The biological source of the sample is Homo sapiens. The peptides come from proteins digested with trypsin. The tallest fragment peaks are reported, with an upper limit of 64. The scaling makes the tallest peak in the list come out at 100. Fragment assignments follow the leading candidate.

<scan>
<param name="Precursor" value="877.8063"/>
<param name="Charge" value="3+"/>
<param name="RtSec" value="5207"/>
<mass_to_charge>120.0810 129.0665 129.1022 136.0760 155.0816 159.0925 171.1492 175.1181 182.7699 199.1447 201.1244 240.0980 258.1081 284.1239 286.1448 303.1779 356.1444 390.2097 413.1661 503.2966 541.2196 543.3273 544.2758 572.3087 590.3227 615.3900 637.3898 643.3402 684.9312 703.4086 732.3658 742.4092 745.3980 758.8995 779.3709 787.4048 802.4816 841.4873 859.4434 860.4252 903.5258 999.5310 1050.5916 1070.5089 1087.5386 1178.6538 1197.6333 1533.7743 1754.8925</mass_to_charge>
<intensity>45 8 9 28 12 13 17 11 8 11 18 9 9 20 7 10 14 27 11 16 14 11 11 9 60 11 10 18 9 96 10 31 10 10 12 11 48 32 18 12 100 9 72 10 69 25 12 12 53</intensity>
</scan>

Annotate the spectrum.
175.12 (y1+), 303.18 (y3+), 390.21 (y4+), 503.30 (y5+), 590.32 (y6+), 703.41 (y7+), 802.48 (y8+), 903.53 (y9+), 1050.59 (y10+), 1178.65 (y11+), 1533.77 (y14+), 199.14 (b2+), 742.41 (b7+), 841.49 (b8+), 572.31 (y6-H2O+), 758.90 (y14-NH3++), 787.40 (y15-NH3++), 171.15 (a2+), 129.07 (internal AG), 155.08 (internal GP), 201.12 (internal SL), 240.10 (internal EQ-H2O), 258.11 (internal EQ), 284.12 (internal GPE), 356.14 (internal PEE), 413.17 (internal GPEE), 120.08 (F immonium)

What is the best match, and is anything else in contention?
VVFGPELVSLGPEEQFTVLSLSAGR
Confidence: firm

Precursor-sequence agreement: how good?
That is an error of +0.6 ppm, since the calculated m/z is 877.8058.

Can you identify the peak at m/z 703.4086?
Peak at m/z 703.4086, assigned y7+: the last 7 residues (LSLSAGR), charge 1+.